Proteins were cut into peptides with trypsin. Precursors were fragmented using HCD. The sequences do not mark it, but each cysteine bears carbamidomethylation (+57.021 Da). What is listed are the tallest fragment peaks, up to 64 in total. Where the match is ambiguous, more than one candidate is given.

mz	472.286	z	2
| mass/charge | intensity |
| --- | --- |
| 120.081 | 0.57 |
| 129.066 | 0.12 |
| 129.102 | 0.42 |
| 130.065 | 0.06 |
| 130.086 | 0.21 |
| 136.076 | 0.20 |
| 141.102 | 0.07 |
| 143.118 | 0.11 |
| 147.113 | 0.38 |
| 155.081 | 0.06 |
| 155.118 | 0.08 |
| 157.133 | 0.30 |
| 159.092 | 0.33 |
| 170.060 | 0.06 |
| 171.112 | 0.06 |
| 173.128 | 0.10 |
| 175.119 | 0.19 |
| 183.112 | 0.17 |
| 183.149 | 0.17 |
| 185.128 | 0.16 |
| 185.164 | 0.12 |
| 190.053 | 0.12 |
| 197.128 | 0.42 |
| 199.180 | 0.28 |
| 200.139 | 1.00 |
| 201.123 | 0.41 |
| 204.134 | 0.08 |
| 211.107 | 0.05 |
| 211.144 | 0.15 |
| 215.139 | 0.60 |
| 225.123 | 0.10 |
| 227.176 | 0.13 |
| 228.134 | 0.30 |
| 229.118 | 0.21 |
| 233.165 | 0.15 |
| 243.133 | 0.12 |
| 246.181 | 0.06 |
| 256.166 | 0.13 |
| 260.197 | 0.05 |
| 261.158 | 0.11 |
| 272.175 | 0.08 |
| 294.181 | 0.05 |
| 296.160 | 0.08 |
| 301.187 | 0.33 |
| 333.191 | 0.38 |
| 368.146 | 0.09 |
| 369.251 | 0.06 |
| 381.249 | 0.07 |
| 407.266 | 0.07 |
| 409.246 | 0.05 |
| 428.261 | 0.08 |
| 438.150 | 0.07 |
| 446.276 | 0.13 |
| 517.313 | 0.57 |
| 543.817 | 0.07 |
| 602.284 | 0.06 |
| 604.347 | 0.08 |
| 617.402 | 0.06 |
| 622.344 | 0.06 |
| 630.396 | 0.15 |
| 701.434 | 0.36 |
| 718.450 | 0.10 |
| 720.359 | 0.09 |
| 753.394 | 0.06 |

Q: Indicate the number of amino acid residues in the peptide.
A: Residues: 8.

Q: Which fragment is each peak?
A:
y1: 147.113
y2: 333.191
y3: 446.276
y4: 517.313
y5: 630.396
y6: 701.434
b2: 243.133
y1-H2O: 129.102
y1-NH3: 130.086
b2-H2O: 225.123
b3-H2O: 296.160
b4-H2O: 409.246
a2: 215.139
AIA internal: 256.166
IAIA internal: 369.251
immonium W: 159.092

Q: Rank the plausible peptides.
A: EIAIALWK
Match probability: 0.99
Other candidates: n/a

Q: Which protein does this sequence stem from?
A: DCN1-like protein 3 (DCUN1D3, Q8IWE4), residues 203 to 210.

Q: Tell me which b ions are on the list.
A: b2.